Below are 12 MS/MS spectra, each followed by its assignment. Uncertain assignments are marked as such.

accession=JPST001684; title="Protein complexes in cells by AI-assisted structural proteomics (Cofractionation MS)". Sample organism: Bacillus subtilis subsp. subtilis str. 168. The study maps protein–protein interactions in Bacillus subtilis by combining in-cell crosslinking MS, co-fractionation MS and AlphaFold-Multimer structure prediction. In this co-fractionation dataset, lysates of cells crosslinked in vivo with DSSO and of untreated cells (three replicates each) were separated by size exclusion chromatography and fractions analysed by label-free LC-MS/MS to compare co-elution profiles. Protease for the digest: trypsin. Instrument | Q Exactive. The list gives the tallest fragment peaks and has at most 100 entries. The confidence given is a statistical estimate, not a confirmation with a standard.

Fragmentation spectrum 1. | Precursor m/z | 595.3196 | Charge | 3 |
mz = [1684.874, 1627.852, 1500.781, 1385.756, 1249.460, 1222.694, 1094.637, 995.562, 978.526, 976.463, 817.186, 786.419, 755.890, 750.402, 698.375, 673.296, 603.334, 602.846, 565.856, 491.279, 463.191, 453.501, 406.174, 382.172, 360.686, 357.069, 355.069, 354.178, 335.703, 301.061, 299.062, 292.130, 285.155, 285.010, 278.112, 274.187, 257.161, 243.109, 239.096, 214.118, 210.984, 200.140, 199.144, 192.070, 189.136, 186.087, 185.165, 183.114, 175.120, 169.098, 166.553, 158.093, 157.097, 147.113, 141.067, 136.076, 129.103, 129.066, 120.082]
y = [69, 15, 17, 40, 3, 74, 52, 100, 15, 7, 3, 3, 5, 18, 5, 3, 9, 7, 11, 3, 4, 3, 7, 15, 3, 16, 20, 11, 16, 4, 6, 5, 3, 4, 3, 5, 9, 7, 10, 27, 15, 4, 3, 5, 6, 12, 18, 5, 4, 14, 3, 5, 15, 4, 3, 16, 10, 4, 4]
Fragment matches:
internal-GA 129.066
a2 129.103
immonium Y 136.076
b2 157.097
y1-NH3 158.093
y1 175.120
internal-AN 186.087
b3 214.118
internal-GAN 243.109
a4 257.161
internal-NY 278.112
b4 285.155
internal-YQ 292.130
y5(2+) 335.703
b5-NH3 382.172
internal-NYQ 406.174
y10-H2O(2+) 602.846
y10-NH3(2+) 603.334
b7-NH3 673.296
y12(2+) 750.402
y8-NH3 978.526
y8 995.562
y9 1094.637
y10 1222.694
y11 1385.756
y14 1627.852
y15 1684.874
Sequence: VGGANYQVPVEVRPE[+14.0157]R, possible; else VGGANYQVPVEVR[+14.0157]PER, unlikely; else VGGANYQVPVE[+14.0157]VRPER, unlikely
The site of the modification is ambiguous.

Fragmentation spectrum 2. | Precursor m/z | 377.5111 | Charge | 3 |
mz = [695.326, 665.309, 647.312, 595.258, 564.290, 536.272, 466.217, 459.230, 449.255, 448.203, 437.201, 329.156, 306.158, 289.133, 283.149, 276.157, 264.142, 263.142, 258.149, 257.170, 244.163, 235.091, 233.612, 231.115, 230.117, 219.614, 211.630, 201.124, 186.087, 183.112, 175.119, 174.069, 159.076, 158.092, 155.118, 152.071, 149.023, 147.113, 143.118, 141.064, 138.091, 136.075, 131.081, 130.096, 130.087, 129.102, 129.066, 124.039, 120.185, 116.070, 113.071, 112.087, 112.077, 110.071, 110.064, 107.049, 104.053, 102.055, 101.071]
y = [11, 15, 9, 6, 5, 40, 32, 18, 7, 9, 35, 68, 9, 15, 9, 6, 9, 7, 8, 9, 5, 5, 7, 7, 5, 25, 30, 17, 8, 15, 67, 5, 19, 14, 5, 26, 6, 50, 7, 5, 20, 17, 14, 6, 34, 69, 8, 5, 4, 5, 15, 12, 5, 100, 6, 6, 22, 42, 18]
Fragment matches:
immonium E 102.055
immonium M 104.053
immonium H 110.071
immonium R-NH3 112.087
y1-NH3 158.092
y1 175.119
internal-VM 231.115
b4(2+) 233.612
y2-NH3 289.133
y2 306.158
b3 329.156
y3 437.201
b4-H2O 448.203
b4 466.217
y4 536.272
b5 595.258
y5 665.309
Sequence: RGN[+0.9840]HEVMMR, probable

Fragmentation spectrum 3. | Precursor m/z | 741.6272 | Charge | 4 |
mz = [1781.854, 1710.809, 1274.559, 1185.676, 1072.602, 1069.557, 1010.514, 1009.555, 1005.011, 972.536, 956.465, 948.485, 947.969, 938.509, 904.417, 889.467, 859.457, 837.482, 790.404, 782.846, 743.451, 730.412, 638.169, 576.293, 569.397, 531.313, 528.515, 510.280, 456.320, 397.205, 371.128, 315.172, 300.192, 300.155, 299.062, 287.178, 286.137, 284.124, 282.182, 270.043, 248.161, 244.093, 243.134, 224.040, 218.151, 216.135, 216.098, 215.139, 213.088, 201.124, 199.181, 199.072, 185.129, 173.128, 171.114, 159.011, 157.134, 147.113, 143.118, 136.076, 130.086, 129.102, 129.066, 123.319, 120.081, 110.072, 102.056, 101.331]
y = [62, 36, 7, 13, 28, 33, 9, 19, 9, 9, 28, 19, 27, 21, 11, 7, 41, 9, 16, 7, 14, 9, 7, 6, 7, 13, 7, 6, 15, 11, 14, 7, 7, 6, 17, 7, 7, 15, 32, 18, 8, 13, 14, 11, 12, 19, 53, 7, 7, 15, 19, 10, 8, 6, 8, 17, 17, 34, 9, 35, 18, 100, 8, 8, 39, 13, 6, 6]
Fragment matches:
immonium E 102.056
y1-H2O 129.102
y1-NH3 130.086
y1 147.113
y2-NH3 201.124
internal-ASG 216.098
b2 216.135
y2 218.151
internal-PDA 284.124
internal-DAL 300.155
y5 531.313
y7 730.412
y8 859.457
b18(2+) 904.417
y19(2+) 947.969
b9 956.465
y9 972.536
b10 1069.557
y17 1710.809
y18 1781.854
Sequence: SKNETPDALLIASGSEVGLAIEAQAELAK and a calcium ion in place of two protons (+37.947 Da), position not fixed by the fragments, possible

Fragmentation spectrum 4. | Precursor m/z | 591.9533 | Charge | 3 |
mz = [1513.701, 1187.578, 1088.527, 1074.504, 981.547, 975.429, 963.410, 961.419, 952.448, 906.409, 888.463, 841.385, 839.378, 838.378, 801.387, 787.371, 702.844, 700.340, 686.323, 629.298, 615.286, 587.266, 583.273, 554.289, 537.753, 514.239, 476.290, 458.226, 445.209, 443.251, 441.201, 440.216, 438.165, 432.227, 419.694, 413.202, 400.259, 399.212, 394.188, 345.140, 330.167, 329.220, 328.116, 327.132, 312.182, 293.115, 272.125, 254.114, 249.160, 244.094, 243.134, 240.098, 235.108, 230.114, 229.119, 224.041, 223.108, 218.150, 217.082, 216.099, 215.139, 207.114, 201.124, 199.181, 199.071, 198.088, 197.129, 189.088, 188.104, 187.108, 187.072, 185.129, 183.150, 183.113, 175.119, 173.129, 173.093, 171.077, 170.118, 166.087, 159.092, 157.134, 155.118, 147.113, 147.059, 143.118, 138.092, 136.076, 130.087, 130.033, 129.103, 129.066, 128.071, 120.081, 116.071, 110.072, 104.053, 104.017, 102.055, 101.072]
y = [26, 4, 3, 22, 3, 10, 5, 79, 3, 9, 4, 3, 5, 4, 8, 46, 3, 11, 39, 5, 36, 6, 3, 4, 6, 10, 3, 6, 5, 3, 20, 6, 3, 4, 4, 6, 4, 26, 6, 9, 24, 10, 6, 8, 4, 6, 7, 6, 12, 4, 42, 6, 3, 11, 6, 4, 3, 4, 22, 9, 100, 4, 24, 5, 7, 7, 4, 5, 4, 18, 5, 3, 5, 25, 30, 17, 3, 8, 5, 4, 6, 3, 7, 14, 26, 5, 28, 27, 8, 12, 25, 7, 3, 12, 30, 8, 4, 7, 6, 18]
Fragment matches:
immonium Q 101.072
immonium E 102.055
immonium H 110.072
internal-TA 173.093
y1 175.119
internal-QS-CO 188.104
internal-SE-CO 189.088
internal-QS-H2O 198.088
internal-SE-H2O 199.071
a2 215.139
internal-QS 216.099
internal-SE 217.082
b2 243.134
internal-E[+14.0157]Q-H2O 254.114
internal-E[+14.0157]Q 272.125
y2 312.182
internal-QSE-H2O 327.132
internal-SEL 330.167
internal-QSE 345.140
y7(2+) 394.188
y3 399.212
b4-H2O 440.216
b4-NH3 441.201
internal-SELL 443.251
b4 458.226
y4 514.239
y9(2+) 537.753
b5 587.266
y5 615.286
y6 686.323
y7 787.371
y8 961.419
y9 1074.504
b9 1088.527
y10 1187.578
y13-H2O 1513.701
Sequence: VE[+14.0157]QSELLC[+71.0371]TATDSHR, possible

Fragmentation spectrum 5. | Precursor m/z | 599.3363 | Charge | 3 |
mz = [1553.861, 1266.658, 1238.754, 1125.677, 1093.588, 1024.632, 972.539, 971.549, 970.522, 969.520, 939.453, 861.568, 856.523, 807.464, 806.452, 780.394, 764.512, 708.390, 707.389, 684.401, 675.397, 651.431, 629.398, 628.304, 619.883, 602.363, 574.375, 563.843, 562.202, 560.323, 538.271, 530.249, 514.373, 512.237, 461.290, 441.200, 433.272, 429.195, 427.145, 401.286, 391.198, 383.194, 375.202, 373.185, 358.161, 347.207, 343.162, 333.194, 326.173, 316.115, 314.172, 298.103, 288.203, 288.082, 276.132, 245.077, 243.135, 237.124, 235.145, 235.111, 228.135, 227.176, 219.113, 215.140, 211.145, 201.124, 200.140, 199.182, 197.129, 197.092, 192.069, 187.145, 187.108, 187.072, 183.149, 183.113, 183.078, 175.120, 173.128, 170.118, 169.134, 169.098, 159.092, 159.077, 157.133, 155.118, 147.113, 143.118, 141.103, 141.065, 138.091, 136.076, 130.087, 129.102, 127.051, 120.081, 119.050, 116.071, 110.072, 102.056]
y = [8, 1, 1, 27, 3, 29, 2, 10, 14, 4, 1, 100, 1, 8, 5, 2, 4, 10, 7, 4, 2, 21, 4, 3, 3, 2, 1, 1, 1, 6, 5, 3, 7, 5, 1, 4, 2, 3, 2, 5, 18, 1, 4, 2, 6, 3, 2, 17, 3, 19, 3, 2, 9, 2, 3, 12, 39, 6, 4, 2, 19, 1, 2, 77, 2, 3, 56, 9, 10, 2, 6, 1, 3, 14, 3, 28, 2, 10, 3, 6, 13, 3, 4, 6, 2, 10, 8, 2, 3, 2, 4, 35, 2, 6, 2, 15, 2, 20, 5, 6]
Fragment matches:
immonium E 102.056
immonium H 110.072
immonium Y 136.076
internal-AD-CO 159.077
y1 175.120
internal-PL-CO 183.149
internal-AD 187.072
internal-II-CO 199.182
internal-PL 211.145
a2 215.140
internal-II 227.176
b2 243.135
internal-DE 245.077
y2 288.203
internal-ADE-H2O 298.103
b3 314.172
internal-ADE 316.115
internal-DEL 358.161
y3 401.286
b4 429.195
internal-PLHI 461.290
y4 514.373
internal-PLHII 574.375
y10(2+) 619.883
y5 651.431
y11-H2O(2+) 675.397
y11(2+) 684.401
y6 764.512
y7 861.568
y8 1024.632
y9 1125.677
y10 1238.754
y13 1553.861
Sequence: VE[+14.0157]ADELTYPLHIIIR, probable

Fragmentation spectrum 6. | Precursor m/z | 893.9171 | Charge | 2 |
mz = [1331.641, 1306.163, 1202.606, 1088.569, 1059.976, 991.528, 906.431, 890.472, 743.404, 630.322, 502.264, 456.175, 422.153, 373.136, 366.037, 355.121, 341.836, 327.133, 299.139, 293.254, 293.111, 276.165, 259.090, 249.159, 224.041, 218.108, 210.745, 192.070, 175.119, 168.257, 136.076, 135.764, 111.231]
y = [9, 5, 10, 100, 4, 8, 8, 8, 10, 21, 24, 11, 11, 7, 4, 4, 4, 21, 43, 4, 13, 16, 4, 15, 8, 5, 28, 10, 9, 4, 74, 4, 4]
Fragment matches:
immonium Y 136.076
y1 175.119
internal-EE 259.090
internal-YE 293.111
a2 299.139
b2 327.133
internal-EEN-H2O 355.121
internal-EEN 373.136
internal-YEE 422.153
b3 456.175
y4 502.264
y5 630.322
y6 743.404
y7 890.472
y8 991.528
y9 1088.569
y10 1202.606
y11 1331.641
Sequence: YYEENPTFIQPE[+14.0157]SR, likely; else YYEENPTFIQPESR[+14.0157], unlikely
The site of the modification is ambiguous.

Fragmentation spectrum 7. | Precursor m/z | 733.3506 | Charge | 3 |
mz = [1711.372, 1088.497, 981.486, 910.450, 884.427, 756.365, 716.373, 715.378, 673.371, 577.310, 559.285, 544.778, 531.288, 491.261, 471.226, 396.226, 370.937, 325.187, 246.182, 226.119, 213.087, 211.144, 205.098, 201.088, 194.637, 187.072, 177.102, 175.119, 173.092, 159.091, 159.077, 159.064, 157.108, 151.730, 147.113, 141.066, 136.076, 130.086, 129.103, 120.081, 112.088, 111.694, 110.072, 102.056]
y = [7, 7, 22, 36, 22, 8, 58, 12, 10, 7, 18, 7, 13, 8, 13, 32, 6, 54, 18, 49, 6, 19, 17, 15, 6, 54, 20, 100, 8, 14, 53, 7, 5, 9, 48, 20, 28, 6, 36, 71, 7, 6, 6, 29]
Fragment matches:
immonium E 102.056
immonium R-NH3 112.088
immonium F 120.081
y1-H2O 129.103
y1-NH3 130.086
immonium Y 136.076
y1 147.113
a2 159.077
b2 187.072
y2 246.182
b9(2+) 471.226
b7 756.365
b8 884.427
y8 910.450
y9 981.486
Sequence: GEEANRVQGFEAGTDDYIVK, probable

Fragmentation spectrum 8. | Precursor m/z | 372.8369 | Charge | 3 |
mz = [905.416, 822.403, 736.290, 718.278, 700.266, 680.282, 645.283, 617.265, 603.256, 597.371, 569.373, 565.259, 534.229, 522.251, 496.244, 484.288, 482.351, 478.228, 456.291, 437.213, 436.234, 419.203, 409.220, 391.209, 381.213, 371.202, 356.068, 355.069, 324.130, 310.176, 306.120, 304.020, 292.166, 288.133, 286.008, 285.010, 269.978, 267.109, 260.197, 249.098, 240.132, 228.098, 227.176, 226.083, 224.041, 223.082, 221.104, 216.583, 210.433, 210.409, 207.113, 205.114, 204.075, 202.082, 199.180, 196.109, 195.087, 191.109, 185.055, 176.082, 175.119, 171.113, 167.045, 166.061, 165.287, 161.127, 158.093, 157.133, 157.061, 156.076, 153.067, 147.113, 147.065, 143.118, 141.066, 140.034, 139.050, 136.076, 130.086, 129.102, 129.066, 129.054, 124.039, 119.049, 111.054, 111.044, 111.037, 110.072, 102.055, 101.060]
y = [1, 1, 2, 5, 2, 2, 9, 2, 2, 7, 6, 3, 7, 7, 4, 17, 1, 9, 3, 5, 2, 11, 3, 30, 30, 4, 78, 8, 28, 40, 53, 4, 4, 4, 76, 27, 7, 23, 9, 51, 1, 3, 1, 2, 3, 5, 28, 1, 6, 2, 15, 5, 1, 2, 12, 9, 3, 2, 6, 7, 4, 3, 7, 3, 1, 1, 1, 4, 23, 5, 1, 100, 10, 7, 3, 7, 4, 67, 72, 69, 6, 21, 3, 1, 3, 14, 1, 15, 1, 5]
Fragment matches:
a1 102.055
immonium H 110.072
y1-H2O 129.102
y1-NH3 130.086
immonium Y 136.076
internal-GL-CO 143.118
y1 147.113
internal-D[-18.0106]S-CO 157.061
internal-D[-18.0106]S-H2O 167.045
internal-GL 171.113
internal-D[-18.0106]S 185.055
y3(2+) 191.109
internal-HG 195.087
b2-H2O 249.098
b2 267.109
y2-H2O 292.166
b3-H2O 306.120
y2 310.176
b3 324.130
y3 381.213
a4 409.220
b4-H2O 419.203
b4 437.213
y4-H2O 478.228
y4 496.244
b5 534.229
y5-H2O 565.259
b6-H2O 603.256
y6 680.282
b7-H2O 718.278
b7 736.290
Sequence: EHGLD[-18.0106]SDAYK, possible; else EHGLDSD[-18.0106]AYK, unlikely; else EHGLDS[-18.0106]DAYK, unlikely
The site of the modification is ambiguous.

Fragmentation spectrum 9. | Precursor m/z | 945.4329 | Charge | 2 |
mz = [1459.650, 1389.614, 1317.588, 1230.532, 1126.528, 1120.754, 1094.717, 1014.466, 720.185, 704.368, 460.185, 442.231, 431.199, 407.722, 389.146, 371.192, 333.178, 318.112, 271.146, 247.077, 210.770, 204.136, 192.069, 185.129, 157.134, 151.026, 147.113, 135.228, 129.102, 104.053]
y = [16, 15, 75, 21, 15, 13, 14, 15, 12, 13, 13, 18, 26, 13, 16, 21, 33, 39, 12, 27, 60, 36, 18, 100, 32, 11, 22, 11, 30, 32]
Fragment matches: -
Sequence: no peptide assigned

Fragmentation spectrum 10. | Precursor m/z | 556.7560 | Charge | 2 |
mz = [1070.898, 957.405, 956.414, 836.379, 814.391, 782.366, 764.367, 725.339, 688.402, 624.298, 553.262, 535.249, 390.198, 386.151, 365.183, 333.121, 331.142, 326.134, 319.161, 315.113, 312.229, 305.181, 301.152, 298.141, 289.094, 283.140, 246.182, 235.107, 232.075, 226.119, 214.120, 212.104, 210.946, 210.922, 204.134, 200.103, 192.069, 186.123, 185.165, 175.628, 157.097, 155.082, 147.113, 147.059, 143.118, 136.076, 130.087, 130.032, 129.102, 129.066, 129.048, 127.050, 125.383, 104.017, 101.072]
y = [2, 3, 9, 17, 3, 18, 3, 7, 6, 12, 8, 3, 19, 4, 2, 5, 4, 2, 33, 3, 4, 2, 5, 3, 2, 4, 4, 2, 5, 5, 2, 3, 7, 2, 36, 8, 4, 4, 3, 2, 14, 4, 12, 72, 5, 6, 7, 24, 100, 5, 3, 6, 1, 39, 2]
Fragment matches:
a2 129.102
y1-NH3 130.087
immonium Y 136.076
y1 147.113
b2 157.097
y2-H2O 186.123
y2 204.134
internal-C[+71.0371]G 232.075
internal-AY 235.107
y3-H2O 301.152
internal-C[+71.0371]GT-H2O 315.113
y3 319.161
b3 331.142
internal-C[+71.0371]GT 333.121
y4 390.198
y5 553.262
y6 624.298
y7 725.339
y8 782.366
y9 956.414
Sequence: GVC[+71.0371]GTAYAN[+0.9840]GK, probable

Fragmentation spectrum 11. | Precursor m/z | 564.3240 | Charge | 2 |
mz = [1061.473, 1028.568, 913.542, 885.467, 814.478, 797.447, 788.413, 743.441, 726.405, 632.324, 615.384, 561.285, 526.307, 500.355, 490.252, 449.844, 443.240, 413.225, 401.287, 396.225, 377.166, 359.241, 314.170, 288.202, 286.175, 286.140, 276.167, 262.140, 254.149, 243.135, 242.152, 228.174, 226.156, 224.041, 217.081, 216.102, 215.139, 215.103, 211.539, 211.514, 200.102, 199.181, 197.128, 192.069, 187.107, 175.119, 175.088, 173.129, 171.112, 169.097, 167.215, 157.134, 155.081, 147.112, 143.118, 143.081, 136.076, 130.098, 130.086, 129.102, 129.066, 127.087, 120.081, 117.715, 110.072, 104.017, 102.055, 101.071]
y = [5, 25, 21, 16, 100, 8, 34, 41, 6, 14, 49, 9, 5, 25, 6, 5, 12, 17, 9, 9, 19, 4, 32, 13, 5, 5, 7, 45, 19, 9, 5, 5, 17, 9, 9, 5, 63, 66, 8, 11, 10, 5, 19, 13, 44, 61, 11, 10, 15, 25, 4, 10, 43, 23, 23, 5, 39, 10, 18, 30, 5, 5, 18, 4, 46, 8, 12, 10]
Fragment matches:
immonium Q 101.071
y1 175.119
a2 187.107
b2 215.103
internal-DVA 286.140
a3 286.175
y2 288.202
b3 314.170
y3 401.287
y4 500.355
y5 615.384
y6 743.441
y7-NH3 797.447
y7 814.478
y8 913.542
y9 1028.568
Sequence: VDVAQDVIIR, confident

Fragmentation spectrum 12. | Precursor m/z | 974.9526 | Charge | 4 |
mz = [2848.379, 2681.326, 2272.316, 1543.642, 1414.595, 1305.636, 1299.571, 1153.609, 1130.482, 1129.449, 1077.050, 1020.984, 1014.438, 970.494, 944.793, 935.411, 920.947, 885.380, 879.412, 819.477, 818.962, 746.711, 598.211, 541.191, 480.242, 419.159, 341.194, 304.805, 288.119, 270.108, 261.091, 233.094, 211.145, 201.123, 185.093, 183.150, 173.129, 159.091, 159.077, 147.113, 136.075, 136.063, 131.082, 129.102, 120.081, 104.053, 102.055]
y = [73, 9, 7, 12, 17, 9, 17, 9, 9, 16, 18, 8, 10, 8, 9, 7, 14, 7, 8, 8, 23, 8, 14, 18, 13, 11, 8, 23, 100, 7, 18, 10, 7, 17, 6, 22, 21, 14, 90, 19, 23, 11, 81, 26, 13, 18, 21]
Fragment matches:
immonium E 102.055
immonium M 104.053
y1-H2O 129.102
a2 131.082
immonium Y 136.075
y1 147.113
b2 159.077
immonium W 159.091
internal-IS-CO 173.129
internal-PI-CO 183.150
internal-IS 201.123
internal-PI 211.145
internal-EM-CO 233.094
internal-EM 261.091
b3-H2O 270.108
b3 288.119
y3 341.194
b4 419.159
y7 885.380
y8 1014.438
b17(2+) 1020.984
y9 1129.449
y11 1299.571
y12 1414.595
y13 1543.642
Sequence: SAEMVDWYEELVSKYPIISIEDGLDENDWEGHK, probable